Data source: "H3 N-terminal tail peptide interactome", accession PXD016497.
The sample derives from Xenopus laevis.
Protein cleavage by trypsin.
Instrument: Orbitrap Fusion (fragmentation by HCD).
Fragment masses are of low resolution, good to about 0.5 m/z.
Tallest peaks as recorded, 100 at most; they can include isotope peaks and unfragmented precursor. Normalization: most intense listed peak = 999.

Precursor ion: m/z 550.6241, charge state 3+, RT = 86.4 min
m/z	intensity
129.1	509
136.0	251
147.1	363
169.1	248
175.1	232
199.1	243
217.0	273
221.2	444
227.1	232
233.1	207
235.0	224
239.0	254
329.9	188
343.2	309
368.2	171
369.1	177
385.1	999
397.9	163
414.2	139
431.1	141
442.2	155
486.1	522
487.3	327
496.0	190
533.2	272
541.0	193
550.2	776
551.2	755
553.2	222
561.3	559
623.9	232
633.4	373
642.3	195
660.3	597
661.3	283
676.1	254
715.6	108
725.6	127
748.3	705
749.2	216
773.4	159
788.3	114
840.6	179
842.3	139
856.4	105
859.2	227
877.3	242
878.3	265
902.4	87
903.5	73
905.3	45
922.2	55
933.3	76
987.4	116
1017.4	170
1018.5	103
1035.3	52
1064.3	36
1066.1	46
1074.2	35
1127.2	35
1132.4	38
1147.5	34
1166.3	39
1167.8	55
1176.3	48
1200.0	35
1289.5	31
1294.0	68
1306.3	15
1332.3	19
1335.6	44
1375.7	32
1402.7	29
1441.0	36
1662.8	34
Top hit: KTMAEVLEDFTPIR
Conf.: firm
Competing matches: none
Theoretical neutral mass: 1648.8494 Da
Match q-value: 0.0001
Order not fixed by the main ion series: K1-M3, P12-I13
Fragment assignments: 385.1: y3 | 748.3: y6 | 660.3: b6 | 561.3: b5 | 486.1: y4 | 633.4: y5 or b11^2 | 661.3: b6+i | 217.0: b4^2 | 533.2: a5 | 877.3: y7 | 175.1: y1 | 749.2: y6+i | 642.3: b6-H2O | 496.0: y8^2 | 368.2: y3-NH3 | 1017.4: b9 | 773.4: b7 | 414.2: b4-H2O | 1018.5: b9+i | 902.4: b8 | 1147.5: b10-NH3 | 1289.5: y11 | 1402.7: y12-H2O